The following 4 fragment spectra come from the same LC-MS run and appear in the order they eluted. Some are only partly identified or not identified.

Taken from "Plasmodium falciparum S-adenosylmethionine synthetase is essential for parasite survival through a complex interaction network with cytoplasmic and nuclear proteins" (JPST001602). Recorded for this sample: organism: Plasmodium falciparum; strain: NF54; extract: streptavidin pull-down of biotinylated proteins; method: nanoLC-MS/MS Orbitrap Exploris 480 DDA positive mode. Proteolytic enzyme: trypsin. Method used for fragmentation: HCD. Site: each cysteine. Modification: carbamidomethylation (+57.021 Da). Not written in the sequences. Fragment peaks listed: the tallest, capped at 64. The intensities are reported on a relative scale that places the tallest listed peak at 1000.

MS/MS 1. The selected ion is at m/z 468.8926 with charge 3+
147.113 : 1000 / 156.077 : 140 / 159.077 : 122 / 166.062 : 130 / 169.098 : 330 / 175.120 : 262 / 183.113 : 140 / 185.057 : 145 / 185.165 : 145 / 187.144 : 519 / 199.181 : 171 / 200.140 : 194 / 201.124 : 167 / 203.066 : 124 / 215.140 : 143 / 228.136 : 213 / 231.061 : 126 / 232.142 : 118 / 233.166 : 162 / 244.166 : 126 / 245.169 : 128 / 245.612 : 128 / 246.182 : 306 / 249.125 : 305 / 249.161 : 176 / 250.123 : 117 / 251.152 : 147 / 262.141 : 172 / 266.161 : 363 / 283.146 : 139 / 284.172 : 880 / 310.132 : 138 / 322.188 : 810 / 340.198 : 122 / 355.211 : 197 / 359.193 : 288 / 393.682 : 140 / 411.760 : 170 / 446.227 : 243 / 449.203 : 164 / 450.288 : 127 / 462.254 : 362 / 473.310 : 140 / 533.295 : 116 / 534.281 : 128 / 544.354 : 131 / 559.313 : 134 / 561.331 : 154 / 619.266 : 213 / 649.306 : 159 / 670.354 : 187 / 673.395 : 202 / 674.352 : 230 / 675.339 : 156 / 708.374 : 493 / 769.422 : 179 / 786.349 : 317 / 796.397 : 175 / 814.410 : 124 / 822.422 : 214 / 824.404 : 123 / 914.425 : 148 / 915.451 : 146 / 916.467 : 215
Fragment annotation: 175.120 (y1 +R), 534.281 (y4 +DMI), 649.306 (y5 +D), 786.349 (y6 +H), 393.682 (y6²⁺), 914.425 (y7 +Q), 449.203 (y7-NH3²⁺), 249.125 (a2)
First choice: FETIQHDDMIR, probability 70%; alternatively another sequence or form, probability 30%
Observed mass: 1403.656 Da

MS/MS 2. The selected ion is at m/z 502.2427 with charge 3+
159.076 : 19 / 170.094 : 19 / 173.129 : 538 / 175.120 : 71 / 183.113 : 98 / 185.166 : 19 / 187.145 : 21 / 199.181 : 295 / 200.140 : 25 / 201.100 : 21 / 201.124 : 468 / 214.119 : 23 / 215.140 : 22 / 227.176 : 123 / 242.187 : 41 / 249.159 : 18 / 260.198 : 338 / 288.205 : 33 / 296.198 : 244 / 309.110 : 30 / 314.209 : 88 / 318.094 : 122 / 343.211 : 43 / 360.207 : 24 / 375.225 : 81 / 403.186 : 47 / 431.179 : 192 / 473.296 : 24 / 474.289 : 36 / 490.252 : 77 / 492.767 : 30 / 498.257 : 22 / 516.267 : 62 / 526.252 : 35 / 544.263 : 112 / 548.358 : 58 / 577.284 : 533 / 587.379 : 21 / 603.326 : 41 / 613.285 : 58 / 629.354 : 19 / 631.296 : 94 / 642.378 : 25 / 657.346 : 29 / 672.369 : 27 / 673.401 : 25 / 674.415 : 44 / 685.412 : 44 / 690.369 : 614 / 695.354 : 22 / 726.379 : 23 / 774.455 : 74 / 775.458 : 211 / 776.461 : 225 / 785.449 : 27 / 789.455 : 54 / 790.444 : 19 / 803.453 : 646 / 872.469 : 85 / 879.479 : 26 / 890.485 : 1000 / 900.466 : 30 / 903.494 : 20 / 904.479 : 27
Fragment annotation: none made
First choice: no confident match
Observed mass: 1503.706 Da

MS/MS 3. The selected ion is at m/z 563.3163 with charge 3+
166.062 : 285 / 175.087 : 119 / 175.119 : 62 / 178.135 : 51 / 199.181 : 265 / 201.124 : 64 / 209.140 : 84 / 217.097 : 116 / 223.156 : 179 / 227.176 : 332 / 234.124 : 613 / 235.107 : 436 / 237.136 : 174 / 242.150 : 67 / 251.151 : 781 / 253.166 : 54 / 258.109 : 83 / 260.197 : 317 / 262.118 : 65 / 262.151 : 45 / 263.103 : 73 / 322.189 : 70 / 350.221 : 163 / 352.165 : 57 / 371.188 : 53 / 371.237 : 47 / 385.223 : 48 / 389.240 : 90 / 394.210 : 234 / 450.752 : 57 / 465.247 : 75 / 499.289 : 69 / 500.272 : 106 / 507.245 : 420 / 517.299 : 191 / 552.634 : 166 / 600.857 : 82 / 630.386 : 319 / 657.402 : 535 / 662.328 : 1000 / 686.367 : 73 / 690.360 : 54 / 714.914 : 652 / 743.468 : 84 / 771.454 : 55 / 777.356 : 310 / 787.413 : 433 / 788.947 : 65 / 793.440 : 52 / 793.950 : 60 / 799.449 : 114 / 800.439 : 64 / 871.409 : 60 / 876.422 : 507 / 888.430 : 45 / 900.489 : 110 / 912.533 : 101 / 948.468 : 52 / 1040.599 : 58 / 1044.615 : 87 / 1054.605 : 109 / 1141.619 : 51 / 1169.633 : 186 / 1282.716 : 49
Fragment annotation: none made
First choice: unidentified
Observed mass: 1686.927 Da
Seems to contain ions of: LHVDPENFR/2 at m/z 563.79, with 175.119 (y1), 251.151 (b2), 322.189 (y2), 350.221 (b3), 465.247 (b4), 662.328 (y5), 777.356 (y6), 876.422 (y7)

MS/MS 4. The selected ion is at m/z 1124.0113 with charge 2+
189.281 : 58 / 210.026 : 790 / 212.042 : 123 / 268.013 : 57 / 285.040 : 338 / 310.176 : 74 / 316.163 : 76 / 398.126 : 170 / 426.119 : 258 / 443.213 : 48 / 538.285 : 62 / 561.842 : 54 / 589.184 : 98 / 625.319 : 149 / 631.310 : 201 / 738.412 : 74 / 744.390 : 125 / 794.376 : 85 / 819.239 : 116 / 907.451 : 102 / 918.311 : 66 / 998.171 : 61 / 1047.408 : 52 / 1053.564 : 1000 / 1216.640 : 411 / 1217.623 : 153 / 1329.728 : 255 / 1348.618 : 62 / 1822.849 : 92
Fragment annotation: none made
First choice: unknown
Observed mass: 2246.008 Da